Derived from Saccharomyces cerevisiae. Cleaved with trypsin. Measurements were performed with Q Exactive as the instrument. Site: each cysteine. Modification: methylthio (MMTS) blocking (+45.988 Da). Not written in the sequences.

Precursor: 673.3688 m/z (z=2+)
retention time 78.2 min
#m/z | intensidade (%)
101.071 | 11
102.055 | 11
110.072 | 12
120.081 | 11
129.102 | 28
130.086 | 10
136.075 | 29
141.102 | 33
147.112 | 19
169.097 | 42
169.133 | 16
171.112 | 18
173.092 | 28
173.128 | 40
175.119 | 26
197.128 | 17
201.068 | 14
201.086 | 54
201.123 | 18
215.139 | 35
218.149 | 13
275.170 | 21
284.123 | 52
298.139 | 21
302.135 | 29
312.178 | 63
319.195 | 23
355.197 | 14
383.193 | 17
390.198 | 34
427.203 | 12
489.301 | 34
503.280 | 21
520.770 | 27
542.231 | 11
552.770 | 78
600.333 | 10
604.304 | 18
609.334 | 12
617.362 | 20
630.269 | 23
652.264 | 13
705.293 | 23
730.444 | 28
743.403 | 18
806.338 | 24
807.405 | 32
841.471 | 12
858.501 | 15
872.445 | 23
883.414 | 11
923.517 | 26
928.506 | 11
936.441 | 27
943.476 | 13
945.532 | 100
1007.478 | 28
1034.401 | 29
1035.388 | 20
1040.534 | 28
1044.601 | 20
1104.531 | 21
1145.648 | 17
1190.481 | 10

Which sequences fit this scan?
AETVSQLQGLTAK
ID confidence: very strong
Other candidates: none close

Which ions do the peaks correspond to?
[(147.11, "y1"), (218.15, "y2"), (319.20, "y3"), (489.30, "y5"), (617.36, "y6"), (730.44, "y7"), (858.50, "y8"), (945.53, "y9"), (1044.60, "y10"), (1145.65, "y11"), (201.09, "b2"), (302.14, "b3"), (129.10, "y1-H2O"), (130.09, "y1-NH3"), (201.12, "y2-NH3"), (600.33, "y6-NH3"), (841.47, "y8-NH3"), (928.51, "y9-NH3"), (284.12, "b3-H2O"), (383.19, "b4-H2O"), (173.09, "a2"), (101.07, "immonium Q"), (102.06, "immonium E")]
Probably co-isolated: ELPAEGM[Oxidation]SDLIR, charge 2, m/z 673.83; its peaks: y1 175.12, y7 807.41, y8 936.44, y9 1007.48, y10 1104.53